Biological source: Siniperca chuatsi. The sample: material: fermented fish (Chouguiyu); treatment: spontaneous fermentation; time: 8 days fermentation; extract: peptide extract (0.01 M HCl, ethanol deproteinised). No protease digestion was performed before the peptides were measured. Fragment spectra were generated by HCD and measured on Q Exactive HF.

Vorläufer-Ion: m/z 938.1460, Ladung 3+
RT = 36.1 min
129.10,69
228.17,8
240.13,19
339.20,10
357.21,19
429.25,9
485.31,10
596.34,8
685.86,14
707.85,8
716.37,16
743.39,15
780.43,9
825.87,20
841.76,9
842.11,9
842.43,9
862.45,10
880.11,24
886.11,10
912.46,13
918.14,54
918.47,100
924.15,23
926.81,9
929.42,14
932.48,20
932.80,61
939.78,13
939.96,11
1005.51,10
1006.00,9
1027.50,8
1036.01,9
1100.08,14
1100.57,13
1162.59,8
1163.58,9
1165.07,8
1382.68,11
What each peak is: 240.13: b2-H2O, 339.20: b3-H2O, 357.21: b3, 485.31: b4, 596.34: b5-H2O, 743.39: b6, 842.43: y14-H2O^2, 918.47: b16-NH3^2, 1382.68: b13
Proposed peptide: KEVKEEPAEAVGDWRKNIEDKADR
P(correct): 60%
Other candidates: something unlisted (40%)